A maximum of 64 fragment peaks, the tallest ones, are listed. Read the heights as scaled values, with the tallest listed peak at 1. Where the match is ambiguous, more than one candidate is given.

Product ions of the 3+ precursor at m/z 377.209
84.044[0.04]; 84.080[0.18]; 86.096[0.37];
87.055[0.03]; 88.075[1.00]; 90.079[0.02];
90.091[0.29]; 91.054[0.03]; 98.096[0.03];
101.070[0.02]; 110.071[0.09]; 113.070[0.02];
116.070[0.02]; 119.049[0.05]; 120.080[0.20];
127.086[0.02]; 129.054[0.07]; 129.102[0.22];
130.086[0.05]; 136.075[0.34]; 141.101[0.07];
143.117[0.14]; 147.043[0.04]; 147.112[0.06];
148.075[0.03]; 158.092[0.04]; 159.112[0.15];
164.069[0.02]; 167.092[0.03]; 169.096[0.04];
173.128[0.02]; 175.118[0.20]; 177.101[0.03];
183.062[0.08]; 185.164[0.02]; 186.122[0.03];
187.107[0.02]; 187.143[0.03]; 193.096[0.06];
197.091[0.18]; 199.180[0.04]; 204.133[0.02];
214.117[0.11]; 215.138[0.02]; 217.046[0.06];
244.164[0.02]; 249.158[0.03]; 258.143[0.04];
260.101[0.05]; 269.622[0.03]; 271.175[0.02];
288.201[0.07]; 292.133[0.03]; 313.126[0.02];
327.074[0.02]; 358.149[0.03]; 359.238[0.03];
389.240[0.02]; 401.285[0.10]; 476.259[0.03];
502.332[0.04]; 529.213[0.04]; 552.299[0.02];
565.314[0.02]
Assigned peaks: 175.118: y1 +R, 288.201: y2 +L, 401.285: y3 +L, 502.332: y4 +T, 358.149: b2 +(cam)-YH, 529.213: b4 +GN, 158.092: y1-NH3, 271.175: y2-NH3, 193.096: a1, 86.096: L/I immonium, 87.055: N immonium, 110.071: H immonium, 136.075: Y immonium
ID: (cam)-YHGNVTLLR (tentative, 60%); alternatively YH(cam)GNVTLLR (doubtful, 15%)
Localization is not certain.

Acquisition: The protease here was trypsin. Fragment ions were generated by HCD.